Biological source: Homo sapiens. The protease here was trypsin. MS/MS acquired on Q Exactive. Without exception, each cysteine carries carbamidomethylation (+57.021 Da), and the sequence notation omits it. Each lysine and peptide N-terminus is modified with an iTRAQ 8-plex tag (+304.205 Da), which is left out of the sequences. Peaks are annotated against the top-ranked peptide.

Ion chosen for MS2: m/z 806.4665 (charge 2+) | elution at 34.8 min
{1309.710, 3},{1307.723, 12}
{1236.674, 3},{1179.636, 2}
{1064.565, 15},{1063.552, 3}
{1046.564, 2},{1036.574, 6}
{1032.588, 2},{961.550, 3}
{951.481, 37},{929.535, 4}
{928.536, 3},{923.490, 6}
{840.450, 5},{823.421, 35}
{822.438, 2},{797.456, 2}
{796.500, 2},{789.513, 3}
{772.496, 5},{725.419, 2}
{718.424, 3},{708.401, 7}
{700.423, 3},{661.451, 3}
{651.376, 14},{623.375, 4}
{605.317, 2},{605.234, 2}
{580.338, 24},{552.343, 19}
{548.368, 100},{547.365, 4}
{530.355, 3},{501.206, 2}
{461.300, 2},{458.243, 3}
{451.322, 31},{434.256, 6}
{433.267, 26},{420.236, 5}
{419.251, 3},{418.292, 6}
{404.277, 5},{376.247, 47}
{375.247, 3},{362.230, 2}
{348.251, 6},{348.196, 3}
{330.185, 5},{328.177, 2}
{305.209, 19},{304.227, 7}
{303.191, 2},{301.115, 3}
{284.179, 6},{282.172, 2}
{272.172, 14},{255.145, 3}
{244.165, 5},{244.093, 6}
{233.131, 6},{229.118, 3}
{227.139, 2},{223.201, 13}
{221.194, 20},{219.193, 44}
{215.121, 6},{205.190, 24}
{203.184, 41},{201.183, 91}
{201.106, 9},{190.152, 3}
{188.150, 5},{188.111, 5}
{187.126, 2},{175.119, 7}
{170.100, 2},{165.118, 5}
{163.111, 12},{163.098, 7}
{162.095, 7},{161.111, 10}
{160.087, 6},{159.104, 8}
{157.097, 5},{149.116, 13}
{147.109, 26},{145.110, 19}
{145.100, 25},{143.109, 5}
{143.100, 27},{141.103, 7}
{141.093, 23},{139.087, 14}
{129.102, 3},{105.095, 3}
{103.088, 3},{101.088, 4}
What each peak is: y1 at 451.322; y2 at 548.368; y3 at 661.451; y4 at 789.513; y6 at 961.550; y7 at 1032.588; y9 at 1236.674; b1 at 376.247; b2 at 433.267; b3 at 580.338; b4 at 651.376; b5 at 708.401; b6 at 823.421; b7 at 951.481; b8 at 1064.565; y2-H2O at 530.355; y4-NH3 at 772.496; b8-H2O at 1046.564; a1 at 348.251; a3 at 552.343; a4 at 623.375; a7 at 923.490; a8 at 1036.574; precursor-H2O++ at 797.456; internal AGD at 244.093; internal GDQ at 301.115; whole tag at 305.209
Leading candidate: AGFAGDQIPK
How sure: confident, 99%
Next best: none close
Molecular formula: C59[13C]14H118N18[15N]2O20
Monoisotopic mass: 1610.9242 Da
Mass error: -3.5 ppm
Explained intensity: 40%
Bond coverage: 9 of 9
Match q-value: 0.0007
Residues whose order the peaks leave open: none